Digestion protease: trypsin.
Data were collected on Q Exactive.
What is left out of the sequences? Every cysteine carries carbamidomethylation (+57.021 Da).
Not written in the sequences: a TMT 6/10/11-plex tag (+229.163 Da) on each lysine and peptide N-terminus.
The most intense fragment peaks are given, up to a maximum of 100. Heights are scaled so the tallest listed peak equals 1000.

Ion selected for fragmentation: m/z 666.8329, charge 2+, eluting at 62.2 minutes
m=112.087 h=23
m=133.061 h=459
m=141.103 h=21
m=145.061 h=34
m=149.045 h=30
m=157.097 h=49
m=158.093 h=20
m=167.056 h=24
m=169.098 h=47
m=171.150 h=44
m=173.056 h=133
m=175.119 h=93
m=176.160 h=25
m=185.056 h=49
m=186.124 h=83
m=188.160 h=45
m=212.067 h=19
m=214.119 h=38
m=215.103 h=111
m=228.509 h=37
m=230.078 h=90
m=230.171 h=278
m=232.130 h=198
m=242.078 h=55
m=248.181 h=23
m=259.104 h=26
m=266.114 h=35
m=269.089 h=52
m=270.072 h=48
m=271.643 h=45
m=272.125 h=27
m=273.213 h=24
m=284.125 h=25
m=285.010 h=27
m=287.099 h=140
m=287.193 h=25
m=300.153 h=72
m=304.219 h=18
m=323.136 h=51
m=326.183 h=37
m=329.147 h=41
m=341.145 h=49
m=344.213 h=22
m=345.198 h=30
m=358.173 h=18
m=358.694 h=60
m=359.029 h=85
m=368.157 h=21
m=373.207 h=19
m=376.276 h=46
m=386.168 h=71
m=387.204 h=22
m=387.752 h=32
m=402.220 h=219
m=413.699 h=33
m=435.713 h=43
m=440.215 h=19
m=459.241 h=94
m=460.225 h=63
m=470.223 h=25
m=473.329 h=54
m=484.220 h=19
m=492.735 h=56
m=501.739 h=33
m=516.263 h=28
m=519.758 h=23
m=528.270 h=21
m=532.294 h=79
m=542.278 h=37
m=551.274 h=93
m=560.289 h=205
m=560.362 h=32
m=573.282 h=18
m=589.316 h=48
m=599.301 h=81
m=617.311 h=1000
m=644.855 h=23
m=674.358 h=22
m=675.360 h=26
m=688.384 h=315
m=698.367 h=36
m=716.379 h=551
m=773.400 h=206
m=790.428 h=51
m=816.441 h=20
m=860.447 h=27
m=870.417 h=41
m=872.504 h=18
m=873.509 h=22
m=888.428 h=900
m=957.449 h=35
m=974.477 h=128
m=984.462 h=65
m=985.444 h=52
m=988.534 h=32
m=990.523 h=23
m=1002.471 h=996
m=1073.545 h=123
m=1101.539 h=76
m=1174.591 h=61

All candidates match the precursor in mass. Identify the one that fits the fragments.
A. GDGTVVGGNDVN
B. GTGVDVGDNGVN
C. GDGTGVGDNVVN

Candidate C, GDGTGVGDNVVN. b and y ions that find a matching peak: 7 for A, 4 for B and 12 for C.

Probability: 99%
Identified fragments: 133.061 is y1, 145.061 is DG-CO internal, 157.097 is GV internal, 173.056 is DG internal, 214.119 is y2-H2O, 215.103 is y2-NH3, 230.078 is DN internal, 230.171 is intact tag, 232.130 is y2, 272.125 is VGD internal, 287.099 is GDN internal, 287.193 is b1, 329.147 is DNV internal, 386.168 is VGDN internal, 402.220 is b2, 459.241 is b3, 532.294 is a4, 542.278 is b4-H2O, 560.289 is b4, 589.316 is a5, 599.301 is b5-H2O, 617.311 is b5, 688.384 is a6, 698.367 is b6-H2O, 716.379 is b6, 773.400 is b7, 870.417 is b8-H2O, 888.428 is b8, 974.477 is a9, 984.462 is b9-H2O, 985.444 is b9-NH3, 1002.471 is b9, 1073.545 is a10, 1101.539 is b10